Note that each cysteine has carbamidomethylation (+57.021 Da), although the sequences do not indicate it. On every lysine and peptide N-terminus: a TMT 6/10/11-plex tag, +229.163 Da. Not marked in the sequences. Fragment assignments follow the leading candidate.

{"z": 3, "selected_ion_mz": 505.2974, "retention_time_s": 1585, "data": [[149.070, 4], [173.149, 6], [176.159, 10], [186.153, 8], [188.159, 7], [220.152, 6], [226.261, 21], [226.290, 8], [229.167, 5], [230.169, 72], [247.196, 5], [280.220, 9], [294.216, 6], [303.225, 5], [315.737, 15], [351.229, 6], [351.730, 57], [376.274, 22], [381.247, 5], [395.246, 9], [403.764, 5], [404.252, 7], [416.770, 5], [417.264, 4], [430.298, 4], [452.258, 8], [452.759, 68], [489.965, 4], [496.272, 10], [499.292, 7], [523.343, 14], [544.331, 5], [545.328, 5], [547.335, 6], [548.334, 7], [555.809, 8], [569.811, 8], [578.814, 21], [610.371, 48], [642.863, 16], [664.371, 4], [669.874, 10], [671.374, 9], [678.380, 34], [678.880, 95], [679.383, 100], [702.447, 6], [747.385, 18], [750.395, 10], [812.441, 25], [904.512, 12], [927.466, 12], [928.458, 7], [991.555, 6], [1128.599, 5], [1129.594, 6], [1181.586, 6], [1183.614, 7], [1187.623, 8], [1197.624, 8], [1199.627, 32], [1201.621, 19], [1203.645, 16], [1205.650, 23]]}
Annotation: 230.169 is intact tag; 452.759 is b4^2+; 351.730 is b2^2+; 610.371 is y3; 812.441 is y5; 376.274 is y1; 523.343 is y2; 904.512 is b4; 927.466 is y6; 496.272 is b5^2+; 395.246 is b3^2+; 569.811 is b6^2+; 499.292 is p-H2O^3+; 702.447 is b2; 991.555 is b5; 294.216 is b1^2+
Sequences that fit:
- KDSDSFK: 99%
Modifications: only the fixed ones
Molecular formula: C59[13C]12H115N12[15N]3O20
Mass error: -3.5 ppm
Cleavages seen: 6 of 6
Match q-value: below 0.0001
Precursor neutral mass: 1512.870 Da
Residues the ladder does not order: none

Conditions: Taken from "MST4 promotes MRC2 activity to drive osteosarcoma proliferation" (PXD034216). Species: Homo sapiens. Recorded for this sample: strain: SaOS-2; material: osteosarcoma cells; tmt mix: MST4 overexpression and empty vector control, three replicates each. Cleaved with trypsin. Acquisition: HCD on Orbitrap Fusion.